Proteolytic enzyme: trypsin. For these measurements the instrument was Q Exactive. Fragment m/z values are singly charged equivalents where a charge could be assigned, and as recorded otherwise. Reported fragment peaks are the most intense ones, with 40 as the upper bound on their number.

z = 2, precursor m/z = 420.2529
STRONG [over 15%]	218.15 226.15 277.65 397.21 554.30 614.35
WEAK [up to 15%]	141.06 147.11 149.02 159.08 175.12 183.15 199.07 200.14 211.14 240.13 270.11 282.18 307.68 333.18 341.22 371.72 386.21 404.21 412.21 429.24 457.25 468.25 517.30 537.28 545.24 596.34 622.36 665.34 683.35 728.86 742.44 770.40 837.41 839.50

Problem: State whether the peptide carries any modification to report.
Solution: No modifications to list.

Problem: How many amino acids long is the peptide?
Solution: It contains 8 residues.

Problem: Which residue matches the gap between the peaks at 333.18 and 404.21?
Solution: The spacing of 71.03 matches alanine (A), whose residue mass is 71.04.

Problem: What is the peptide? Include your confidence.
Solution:
* PKPIADAK, very strong, 99%

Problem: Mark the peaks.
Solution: 147.11 y(1); 218.15 y(2); 333.18 y(3); 404.21 y(4); 517.30 y(5); 614.35 y(6); 307.68 y(6)++; 742.44 y(7); 371.72 y(7)++; 226.15 b(2); 622.36 b(6); 200.14 y(2)-H2O; 596.34 y(6)-H2O; 839.50 prec; 183.15 internal-PI-CO; 211.14 internal-PI; 282.18 internal-PIA; 397.21 internal-PIAD; 468.25 internal-PIADA

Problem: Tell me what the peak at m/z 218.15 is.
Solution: The peak at m/z 218.15 is the ion y(2), which here means the last 2 residues (AK), charge 1+.